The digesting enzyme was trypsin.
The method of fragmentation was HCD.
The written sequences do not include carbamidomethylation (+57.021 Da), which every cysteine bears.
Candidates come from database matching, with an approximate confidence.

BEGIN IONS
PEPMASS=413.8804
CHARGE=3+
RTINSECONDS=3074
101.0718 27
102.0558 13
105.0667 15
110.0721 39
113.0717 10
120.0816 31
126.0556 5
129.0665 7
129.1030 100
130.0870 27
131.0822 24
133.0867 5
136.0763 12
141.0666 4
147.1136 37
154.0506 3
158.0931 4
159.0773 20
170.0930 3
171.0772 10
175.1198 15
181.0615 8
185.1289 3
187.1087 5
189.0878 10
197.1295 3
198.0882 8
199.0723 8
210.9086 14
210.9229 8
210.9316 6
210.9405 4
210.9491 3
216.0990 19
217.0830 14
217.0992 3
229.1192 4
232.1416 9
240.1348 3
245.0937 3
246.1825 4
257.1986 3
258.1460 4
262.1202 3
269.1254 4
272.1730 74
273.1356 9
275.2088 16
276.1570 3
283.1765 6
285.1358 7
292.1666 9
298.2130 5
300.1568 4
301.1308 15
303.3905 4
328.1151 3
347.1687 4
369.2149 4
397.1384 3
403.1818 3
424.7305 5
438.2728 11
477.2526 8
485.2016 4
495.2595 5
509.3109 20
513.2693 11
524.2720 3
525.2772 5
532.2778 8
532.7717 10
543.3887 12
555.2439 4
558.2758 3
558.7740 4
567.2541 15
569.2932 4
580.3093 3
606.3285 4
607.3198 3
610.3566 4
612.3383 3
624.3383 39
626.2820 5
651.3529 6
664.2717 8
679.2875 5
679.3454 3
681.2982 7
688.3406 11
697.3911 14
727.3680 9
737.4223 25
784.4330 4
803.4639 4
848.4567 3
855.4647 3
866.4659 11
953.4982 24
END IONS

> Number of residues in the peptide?
11 residues long.

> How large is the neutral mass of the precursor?
The expression (m/z − 1.00728) × 3 evaluates to 1238.619 Da.

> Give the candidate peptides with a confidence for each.
ASQSEIDAYKK (confidence 0.99)

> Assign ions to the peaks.
immonium Q (101.0718), immonium E (102.0558), y(1)-H2O (129.1030), y(1)-NH3 (130.0870), a(2) (131.0822), immonium Y (136.0763), b(2)-H2O (141.0666), y(1) (147.1136), b(2) (159.0773), y(2)-H2O (257.1986), b(3)-H2O (269.1254), y(2) (275.2088), int IDA (300.1568), y(6)²⁺ (369.2149), y(7)-H2O²⁺ (424.7305), y(3) (438.2728), y(8)²⁺ (477.2526), b(5)-H2O (485.2016), y(4) (509.3109), y(9)-H2O²⁺ (532.2778), y(9)-NH3²⁺ (532.7717), y(5)-H2O (606.3285), y(5) (624.3383), y(6) (737.4223), y(7)-H2O (848.4567), y(7) (866.4659), y(8) (953.4982)

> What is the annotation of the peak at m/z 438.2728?
You are looking at y(3) at m/z 438.2728, which corresponds to the last 3 residues (YKK), charge 1+.

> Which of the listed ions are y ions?
y1, y2, y3, y4, y5, y6, y7 and y8.

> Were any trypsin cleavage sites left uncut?
Total missed: 1 (after K10).